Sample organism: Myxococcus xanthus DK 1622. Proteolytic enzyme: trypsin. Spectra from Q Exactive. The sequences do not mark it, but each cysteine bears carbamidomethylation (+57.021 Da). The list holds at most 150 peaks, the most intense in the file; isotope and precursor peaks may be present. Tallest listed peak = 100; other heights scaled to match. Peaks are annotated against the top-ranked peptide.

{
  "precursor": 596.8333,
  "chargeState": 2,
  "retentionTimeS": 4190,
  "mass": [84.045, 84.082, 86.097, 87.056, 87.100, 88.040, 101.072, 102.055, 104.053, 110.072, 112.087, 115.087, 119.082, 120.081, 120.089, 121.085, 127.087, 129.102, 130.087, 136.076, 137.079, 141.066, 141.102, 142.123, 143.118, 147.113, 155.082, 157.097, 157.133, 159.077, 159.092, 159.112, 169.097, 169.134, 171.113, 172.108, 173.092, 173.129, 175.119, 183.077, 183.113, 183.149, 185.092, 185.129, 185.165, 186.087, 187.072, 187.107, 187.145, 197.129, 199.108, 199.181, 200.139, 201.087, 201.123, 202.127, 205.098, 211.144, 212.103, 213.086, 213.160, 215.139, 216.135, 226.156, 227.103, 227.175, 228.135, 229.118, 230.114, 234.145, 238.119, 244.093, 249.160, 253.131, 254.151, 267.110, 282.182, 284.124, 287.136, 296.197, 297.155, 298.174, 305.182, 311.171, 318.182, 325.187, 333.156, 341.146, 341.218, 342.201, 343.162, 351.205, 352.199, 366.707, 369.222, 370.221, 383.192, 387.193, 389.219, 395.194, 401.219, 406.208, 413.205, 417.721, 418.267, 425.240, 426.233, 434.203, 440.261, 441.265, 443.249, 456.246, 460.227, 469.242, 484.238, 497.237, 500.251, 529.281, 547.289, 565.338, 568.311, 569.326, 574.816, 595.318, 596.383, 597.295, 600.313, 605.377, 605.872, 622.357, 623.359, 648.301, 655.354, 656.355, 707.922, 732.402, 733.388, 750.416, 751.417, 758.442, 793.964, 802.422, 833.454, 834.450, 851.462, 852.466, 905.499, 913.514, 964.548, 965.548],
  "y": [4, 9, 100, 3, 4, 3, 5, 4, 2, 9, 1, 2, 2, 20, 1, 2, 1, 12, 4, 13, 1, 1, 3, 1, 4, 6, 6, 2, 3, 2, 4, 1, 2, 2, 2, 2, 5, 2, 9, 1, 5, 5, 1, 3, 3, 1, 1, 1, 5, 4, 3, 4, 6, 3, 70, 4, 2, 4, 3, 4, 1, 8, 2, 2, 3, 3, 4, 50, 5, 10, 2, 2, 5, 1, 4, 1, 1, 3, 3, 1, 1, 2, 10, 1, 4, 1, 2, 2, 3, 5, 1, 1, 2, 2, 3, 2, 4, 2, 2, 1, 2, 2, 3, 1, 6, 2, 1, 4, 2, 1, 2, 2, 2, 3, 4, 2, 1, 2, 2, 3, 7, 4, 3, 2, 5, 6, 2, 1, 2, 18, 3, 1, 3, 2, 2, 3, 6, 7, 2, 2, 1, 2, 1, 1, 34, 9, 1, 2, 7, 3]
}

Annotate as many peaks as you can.
84.045: Imm-Q-17, 84.082: Imm-K-17, 86.097: Imm-L/I, 87.100: Imm-L/I iso1, 88.040: a1, 101.072: Imm-Q, 120.081: Imm-F, 121.085: Imm-F iso1, 129.102: y1-18, 130.087: y1-17, 141.066: internal AS-18, 147.113: y1, 157.133: internal LA-28, 159.077: internal AS, 185.129: internal LA, 186.087: internal QG, 187.145: internal IT-28, 197.129: internal IT-18, 199.181: internal LI-28, 201.123: a2, 202.127: a2 iso1, 205.098: internal GF, 212.103: internal TQ-18, 215.139: internal IT, 216.135: y2-18, 227.175: internal LI, 229.118: b2, 230.114: internal TQ, 234.145: y2, 287.136: internal TQG, 305.182: y3, 318.182: internal GFL, 333.156: internal QGF, 342.201: b3, 366.707: y7-18^2, 389.219: internal GFLA, 417.721: y8-17^2, 418.267: y4, 425.240: b4-18, 426.233: y8^2, 434.203: internal TQGF, 443.249: b4, 565.338: y5, 622.357: y6, 623.359: y6 iso1, 732.402: y7-18, 733.388: y7-17, 750.416: y7, 751.417: y7 iso1, 833.454: y8-18, 851.462: y8, 852.466: y8 iso1, 964.548: y9, 965.548: y9 iso1

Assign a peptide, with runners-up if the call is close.
1) DLITQGFLASK - very high, 99%
Apparently also in the isolation window: YIGYFPENFSQAPPR [z=3] - 175.119: y1, 369.222: y3, 440.261: y4, 497.237: b4, 655.354: y6, 802.422: y7